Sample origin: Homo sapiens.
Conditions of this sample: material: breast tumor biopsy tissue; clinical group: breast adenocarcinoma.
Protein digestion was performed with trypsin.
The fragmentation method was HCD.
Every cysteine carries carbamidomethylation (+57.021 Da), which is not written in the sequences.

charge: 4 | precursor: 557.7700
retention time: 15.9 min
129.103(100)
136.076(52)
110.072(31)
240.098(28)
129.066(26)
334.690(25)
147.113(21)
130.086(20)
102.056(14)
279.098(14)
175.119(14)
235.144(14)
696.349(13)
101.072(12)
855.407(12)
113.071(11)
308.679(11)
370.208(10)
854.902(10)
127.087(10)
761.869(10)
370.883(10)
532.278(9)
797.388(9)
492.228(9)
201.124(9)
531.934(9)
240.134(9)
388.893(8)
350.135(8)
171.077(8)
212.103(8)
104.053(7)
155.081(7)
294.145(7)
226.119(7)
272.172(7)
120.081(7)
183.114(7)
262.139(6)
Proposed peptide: EQVYDAMGEKEEAKKTEDK (very likely)
Modified residues: none | Chemical formula: C93H150N24O37S | Theoretical neutral mass: 2227.0314 Da | Bonds covered: 7 of 18 | From protein: Nuclear autoantigenic sperm protein (NASP, P49321) | Location: 145-163 | Protein's organism: Homo sapiens | Precursor neutral mass: 2227.051 Da | Stretches of unproven order: E1-Y4, G8-K15, T16-E17
Labelled peaks: 101.072 = imm Q, 102.056 = a1, 104.053 = imm M, 129.103 = y1-H2O, 130.086 = y1-NH3, 136.076 = imm Y, 147.113 = y1, 240.098 = b2-H2O, 262.139 = y2, 350.135 = int YDA, 492.228 = y4, 531.934 = y14³⁺, 696.349 = y12²⁺, 761.869 = y13²⁺, 797.388 = y14²⁺, 854.902 = y15²⁺, 855.407 = y15²⁺ iso1